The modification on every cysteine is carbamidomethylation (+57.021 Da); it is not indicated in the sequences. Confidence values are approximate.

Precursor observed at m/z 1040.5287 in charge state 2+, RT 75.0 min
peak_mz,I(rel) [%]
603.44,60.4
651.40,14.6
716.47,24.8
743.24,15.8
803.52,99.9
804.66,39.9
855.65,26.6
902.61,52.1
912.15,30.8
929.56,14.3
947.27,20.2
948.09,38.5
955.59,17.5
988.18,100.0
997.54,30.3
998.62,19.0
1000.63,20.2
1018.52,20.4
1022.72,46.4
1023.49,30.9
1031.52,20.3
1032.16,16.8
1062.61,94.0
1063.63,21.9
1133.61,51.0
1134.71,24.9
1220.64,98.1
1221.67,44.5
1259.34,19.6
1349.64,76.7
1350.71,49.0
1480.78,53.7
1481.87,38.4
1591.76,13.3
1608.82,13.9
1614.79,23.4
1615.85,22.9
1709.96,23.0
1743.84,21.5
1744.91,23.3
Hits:
#1 VSALTQMESACVSIHEALK[Label:13C(6)] (almost certain)
Modifications: a heavy SILAC label on K19
Monoisotopic mass: 2079.0436 Da
Error: -0.4 ppm
Matched intensity: 75%
Protein match: Transmembrane emp24 domain-containing protein 7 (Tmed7, D3YZZ5)
Protein positions: 141-159
Organism: Mus musculus
Measured neutral mass: 2079.043 Da
Residues whose order the peaks leave open: V1-A3, A17-K19
Fragment ions:
803.52  y7
1220.64  y11
1062.61  y9
1349.64  y12
603.44  y5
1480.78  y13
902.61  y8
1133.61  y10
1350.71  y12+i
1221.67  y11+i
804.66  y7+i
1481.87  y13+i
912.15  y16²⁺
855.65  y15²⁺
1134.71  y10+i
716.47  y6
1614.79  b15
1744.91  b16+i
1709.96  y15
1615.85  b15+i
1063.63  y9+i
1743.84  b16
1018.52  b10
1031.52  precursor-H2O²⁺
1000.63  b10-H2O
929.56  b9-H2O
1608.82  y14
1591.76  y14-NH3

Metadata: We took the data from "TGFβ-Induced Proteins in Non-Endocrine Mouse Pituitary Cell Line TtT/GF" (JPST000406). Source organism: Mus musculus. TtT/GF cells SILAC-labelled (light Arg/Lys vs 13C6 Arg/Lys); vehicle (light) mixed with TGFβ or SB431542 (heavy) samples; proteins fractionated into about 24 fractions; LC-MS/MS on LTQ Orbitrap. Sample details: strain: TtT/GF; material: cultured cells; silac mix: vehicle (light) and SB431542 TGFβ receptor I inhibitor (heavy); fraction: fraction 9. Proteins were proteolysed with trypsin. Recorded on LTQ Orbitrap. MS2 resolution: low (0.5 m/z tolerance).